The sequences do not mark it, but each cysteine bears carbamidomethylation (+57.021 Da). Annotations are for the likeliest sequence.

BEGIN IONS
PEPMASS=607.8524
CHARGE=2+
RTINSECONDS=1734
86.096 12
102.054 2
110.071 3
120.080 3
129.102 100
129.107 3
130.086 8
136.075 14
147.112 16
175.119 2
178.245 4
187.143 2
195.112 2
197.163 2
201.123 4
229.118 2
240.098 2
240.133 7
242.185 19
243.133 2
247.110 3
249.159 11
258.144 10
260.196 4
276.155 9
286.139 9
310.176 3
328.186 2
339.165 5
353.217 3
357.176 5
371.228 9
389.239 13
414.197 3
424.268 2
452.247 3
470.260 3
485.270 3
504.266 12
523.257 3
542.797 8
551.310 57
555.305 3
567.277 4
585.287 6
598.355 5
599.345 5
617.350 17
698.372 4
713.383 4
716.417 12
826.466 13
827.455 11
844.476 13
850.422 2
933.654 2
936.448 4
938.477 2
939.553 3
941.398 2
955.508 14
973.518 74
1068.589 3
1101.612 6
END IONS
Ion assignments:
86.096 Imm-L/I
102.054 Imm-E
129.102 y1-18
130.086 y1-17
147.112 y1
201.123 int. LD-28
229.118 int. LD
242.185 b2
243.133 int. IE
258.144 y2-18
276.155 y2
328.186 int. VLD
339.165 int. EQV-18
353.217 b3-18
357.176 int. EQV
371.228 b3
389.239 y3
470.260 int. EQVL
485.270 int. KEQV
504.266 y4
542.797 y9-17^2+
551.310 y9^2+
598.355 b5
617.350 y5
716.417 y6
826.466 b7
827.455 y7-17
844.476 y7
939.553 b8
955.508 y8-18
973.518 y8
1068.589 b9
1101.612 y9
Leading candidate: IKEQVLDIEK (99%)
Monoisotopic mass: 1213.6918 Da
Error: -1.3 ppm
Share of listed intensity explained: 80%
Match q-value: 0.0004
Neutral mass: 1213.690 Da

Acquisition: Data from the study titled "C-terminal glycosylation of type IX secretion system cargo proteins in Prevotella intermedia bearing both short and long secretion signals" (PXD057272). Sample origin: Prevotella intermedia ATCC 25611 = DSM 20706. The sample: strain: ATCC 25611; medium: brain-heart infusion and tryptic soy broth with hemin, vitamin K and cysteine; time: 24 h growth. The digestion used trypsin. The measurements used Orbitrap Fusion Lumos as the mass spectrometer and HCD for fragmentation.